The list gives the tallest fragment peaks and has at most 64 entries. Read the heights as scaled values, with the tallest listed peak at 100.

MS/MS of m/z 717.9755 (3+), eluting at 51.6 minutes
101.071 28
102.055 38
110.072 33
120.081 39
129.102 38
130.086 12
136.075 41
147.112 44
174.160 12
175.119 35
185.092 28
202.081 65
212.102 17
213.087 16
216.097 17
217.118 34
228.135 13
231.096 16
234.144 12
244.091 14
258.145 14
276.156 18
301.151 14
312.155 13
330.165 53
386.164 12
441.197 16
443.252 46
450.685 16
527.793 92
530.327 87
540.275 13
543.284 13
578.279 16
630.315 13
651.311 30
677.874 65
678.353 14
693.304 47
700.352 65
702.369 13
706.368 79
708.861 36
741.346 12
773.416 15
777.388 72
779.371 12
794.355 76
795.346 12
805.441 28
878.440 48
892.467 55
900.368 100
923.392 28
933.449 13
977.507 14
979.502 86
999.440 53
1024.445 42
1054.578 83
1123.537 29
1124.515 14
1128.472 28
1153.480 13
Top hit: SPGREDEEVETETDSADASK [0.99]
Modified residues: none; Elemental formula: C84H134N24O42; Monoisotopic mass: 2150.9087 Da; Intensity explained: 32%; Backbone bonds with an ion: 11 of 19; Protein: PTS system, N-acetylglucosamine-specific IIABC component (VC_0995, Q9KTA8); Organism: Vibrio cholerae; Residues whose order the peaks leave open: S1-P2, G3-E7, S15-A18
Annotated peaks:
147.11: y1 +K
234.14: y2 +S
578.28: y6
693.30: y7 +D
794.36: y8 +T
923.39: y9 +E
1024.45: y10 +T
1153.48: y11 +E
185.09: b2 +SP
386.16: b7^2
900.37: b8 +E
450.69: b8^2
999.44: b9 +V
1128.47: b10 +E
129.10: y1-H2O
130.09: y1-NH3
217.12: y2-NH3
312.16: int VET-H2O
330.17: int VET
102.06: immonium E

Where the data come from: The sample was sourced from Vibrio cholerae O1 biovar El Tor str. N16961. Conditions of this sample: material: cell lysate immunoprecipitate; genotype: wild type with empty vector control; treatment: anti-FLAG pull-down; medium: LB; time: mid-log phase. The proteins had been digested by trypsin. Instrument used: Q Exactive Plus. Fragmentation used: HCD.